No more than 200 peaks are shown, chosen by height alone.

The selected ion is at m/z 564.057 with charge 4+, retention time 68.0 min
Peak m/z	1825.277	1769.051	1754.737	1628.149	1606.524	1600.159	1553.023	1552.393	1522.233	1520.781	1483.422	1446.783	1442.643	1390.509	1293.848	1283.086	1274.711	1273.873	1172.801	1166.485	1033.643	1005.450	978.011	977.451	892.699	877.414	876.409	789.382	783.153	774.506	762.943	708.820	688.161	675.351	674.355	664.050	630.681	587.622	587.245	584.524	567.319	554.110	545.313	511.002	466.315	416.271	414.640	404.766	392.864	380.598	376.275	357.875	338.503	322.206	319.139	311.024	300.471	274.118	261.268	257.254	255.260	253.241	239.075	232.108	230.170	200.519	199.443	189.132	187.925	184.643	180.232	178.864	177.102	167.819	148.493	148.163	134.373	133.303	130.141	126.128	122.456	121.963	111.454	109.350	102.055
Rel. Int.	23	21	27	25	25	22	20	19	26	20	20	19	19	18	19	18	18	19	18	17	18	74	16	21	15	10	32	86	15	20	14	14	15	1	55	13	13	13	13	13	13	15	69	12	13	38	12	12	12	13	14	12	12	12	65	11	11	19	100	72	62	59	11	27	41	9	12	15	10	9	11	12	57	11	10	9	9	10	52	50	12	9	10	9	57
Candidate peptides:
#1 (tmt)-SVEEDSEETSPTK(tmt)K(tmt), probability 99%
Modifications: a TMT 6/10/11-plex tag on the N-terminus, a TMT 6/10/11-plex tag on K13 and a TMT 6/10/11-plex tag on K14
Chemical formula: C87[13C]12H164N19[15N]3O36
Explained intensity: 30%
Backbone bonds with an ion: 8 of 13
Observed mass: 2252.199 Da
Order taken from the database: S1-V2, E8-S10, P11-K13
Fragment matches: 789.382 is b5 | 1005.450 is b7 | 545.313 is b3 | 102.055 is imm(E) | 674.355 is b4 | 130.141 is reporter | 126.128 is reporter | 230.170 is tag ion | 416.271 is b2 | 876.409 is b6 | 376.275 is y1 | 466.315 is y4 2+ | 877.414 is b6 13C

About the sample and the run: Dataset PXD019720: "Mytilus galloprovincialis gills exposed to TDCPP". The sample material stems from Mytilus galloprovincialis. The sample: run type: fraction series; material: gills; mixed conditions: control, solvent control (acetone) and TDCPP 10 µg/L at 7 and 28 days; extract: high pH reversed-phase peptide fraction; fraction: fraction 1. enzyme=trypsin. Spectrometer: LTQ Orbitrap Elite.